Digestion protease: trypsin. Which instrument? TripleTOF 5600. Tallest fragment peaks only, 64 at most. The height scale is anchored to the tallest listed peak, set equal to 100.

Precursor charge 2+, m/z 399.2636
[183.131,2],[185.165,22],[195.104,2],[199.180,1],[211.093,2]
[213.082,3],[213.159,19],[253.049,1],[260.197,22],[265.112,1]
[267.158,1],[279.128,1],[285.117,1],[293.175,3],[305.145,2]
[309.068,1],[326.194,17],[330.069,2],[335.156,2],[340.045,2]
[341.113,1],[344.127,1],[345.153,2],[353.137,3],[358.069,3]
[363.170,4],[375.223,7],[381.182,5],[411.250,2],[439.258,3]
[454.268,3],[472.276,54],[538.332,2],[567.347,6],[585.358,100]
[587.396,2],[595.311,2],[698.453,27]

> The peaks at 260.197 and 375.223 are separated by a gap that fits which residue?
The gap comes to 115.026. The residue that fits is aspartate (D), residue mass 115.027.

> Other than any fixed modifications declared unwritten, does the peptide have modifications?
No, none.

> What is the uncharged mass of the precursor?
796.513 Da, which is the difference m/z − 1.00728 multiplied by 2.

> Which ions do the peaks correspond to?
185.165,a2
213.159,b2
260.197,y2
375.223,y3
439.258,LLPD internal
454.268,y4-H2O
472.276,y4
567.347,y5-H2O
585.358,y5
698.453,y6

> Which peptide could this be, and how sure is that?
VLLPDLK - 0.99

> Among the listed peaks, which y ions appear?
y2, y3, y4, y5 and y6.